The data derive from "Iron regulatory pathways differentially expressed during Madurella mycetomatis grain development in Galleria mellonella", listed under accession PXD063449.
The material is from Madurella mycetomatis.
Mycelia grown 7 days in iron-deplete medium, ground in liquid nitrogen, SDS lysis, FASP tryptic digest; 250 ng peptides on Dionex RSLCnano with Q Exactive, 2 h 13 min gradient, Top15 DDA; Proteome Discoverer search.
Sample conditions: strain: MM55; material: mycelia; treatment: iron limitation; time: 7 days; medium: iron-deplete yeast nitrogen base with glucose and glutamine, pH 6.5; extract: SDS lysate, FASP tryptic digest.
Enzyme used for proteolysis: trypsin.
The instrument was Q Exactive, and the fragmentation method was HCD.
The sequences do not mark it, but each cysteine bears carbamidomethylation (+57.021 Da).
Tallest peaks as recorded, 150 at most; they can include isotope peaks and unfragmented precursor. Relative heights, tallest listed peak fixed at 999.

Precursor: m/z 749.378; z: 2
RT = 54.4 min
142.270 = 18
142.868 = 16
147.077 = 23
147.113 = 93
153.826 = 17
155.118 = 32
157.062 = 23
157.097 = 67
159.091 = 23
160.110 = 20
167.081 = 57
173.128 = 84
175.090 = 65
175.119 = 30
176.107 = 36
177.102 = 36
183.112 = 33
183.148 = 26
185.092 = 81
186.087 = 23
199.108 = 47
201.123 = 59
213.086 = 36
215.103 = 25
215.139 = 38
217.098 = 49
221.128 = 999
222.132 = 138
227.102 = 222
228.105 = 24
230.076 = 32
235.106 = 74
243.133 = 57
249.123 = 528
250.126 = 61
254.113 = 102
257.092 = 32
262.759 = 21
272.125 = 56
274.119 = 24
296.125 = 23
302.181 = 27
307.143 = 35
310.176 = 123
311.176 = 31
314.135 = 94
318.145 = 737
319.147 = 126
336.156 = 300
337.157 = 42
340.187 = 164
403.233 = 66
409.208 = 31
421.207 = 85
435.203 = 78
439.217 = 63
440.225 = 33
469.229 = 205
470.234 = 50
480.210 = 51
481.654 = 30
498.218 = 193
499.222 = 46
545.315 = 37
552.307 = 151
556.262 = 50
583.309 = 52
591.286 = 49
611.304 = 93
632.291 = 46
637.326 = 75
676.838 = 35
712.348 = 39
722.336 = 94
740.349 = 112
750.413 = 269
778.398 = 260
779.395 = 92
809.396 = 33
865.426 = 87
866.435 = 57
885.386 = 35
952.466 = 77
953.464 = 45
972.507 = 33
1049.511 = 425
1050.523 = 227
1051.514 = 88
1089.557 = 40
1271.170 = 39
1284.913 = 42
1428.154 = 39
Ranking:
1. TFSLPSSPEIEYK [near certain]
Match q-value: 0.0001 | Neutral mass: 1496.741 Da
Matched peaks: 147.113 y1, 157.097 int(PS-CO), 167.081 int(PS-H2O), 173.128 int(SL-CO), 183.112 int(SL-H2O), 185.092 int(PS), 199.108 int(PE-CO), 201.123 int(SL), 215.139 int(EI-CO), 217.098 int(FS-H2O), 221.128 a2, 222.132 a2 isotope, 227.102 int(PE), 228.105 int(PE) isotope, 235.106 int(FS), 243.133 int(EI), 249.123 b2, 250.126 b2 isotope, 254.113 int(PSS-H2O), 272.125 int(PSS), 296.125 int(SPE-H2O), 310.176 y2, 311.176 y2 isotope, 314.135 int(SPE), 318.145 b3-H2O, 319.147 b3-H2O isotope, 336.156 b3, 337.157 b3 isotope, 340.187 int(PEI), 421.207 y3-H2O, 439.217 y3, 469.229 int(PEIE), 470.234 int(PEIE) isotope, 498.218 int(PSSPE), 499.222 int(PSSPE) isotope, 552.307 y4, 611.304 int(PSSPEI), 632.291 int(PEIEY), 778.398 y6, 779.395 y6 isotope, 865.426 y7, 866.435 y7 isotope, 952.466 y8, 953.464 y8 isotope, 1049.511 y9, 1050.523 y9 isotope